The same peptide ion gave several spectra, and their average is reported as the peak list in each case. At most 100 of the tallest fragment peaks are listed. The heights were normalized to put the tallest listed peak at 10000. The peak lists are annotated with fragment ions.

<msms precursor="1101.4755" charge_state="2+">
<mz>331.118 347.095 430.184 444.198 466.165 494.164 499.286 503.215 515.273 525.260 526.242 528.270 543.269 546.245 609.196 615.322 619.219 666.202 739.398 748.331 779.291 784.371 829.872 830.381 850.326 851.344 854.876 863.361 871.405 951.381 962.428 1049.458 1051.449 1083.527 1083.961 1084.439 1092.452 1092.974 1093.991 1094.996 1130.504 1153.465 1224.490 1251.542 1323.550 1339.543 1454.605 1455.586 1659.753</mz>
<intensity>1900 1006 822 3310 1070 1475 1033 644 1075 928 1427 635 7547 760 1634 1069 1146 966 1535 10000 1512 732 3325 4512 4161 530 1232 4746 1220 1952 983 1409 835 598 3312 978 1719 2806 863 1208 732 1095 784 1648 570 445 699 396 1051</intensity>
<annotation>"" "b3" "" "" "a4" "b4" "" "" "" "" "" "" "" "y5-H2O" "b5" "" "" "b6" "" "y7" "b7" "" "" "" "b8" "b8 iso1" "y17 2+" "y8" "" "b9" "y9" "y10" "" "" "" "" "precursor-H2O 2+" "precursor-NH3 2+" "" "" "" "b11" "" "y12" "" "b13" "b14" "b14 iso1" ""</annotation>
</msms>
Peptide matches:
* AC(+57.02)DFN(+0.98)GLATTTSVDPSAGTC(+57.02)R [99%]
PTMs: carbamidomethylation on C2, deamidation on N5 and carbamidomethylation on C20
Calculated monoisotopic mass: 2200.9365 Da
Cleavages seen: 11 of 20
Order not fixed by the main ion series: A1-D3, P15-R21

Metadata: The material is from Zea mays. For these spectra the fragmentation method was CID.